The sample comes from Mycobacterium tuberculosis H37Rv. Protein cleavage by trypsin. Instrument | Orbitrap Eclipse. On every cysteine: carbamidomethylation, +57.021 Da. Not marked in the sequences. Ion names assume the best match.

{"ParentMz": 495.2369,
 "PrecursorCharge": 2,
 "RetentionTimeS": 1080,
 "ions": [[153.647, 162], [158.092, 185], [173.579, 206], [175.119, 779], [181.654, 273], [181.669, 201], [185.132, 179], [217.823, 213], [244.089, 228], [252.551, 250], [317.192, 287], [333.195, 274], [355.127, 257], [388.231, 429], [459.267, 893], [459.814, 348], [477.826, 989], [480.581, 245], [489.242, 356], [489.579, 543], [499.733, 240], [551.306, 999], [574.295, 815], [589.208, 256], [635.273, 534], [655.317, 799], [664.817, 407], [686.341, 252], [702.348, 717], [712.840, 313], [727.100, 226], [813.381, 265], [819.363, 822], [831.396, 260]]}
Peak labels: y(1) 175.119, y(3) 317.192, y(4) 388.231, y(5) 459.267, y(6) 574.295, y(7) 702.348, y(8) 831.396, y(1)-NH3 158.092, y(8)-H2O 813.381
Candidate peptides:
#1 ASEQDAAAAR, probability 99%
Formula: C38H64N14O17
Monoisotopic mass: 988.4574 Da
Bonds covered: 7 of 9
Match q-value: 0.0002
Source protein: Conserved protein (Rv2548A, I6XEK2)
Position in protein: 26-35
Taxon: Mycobacterium tuberculosis
Measured neutral mass: 988.459 Da
Order taken from the database: A1-S2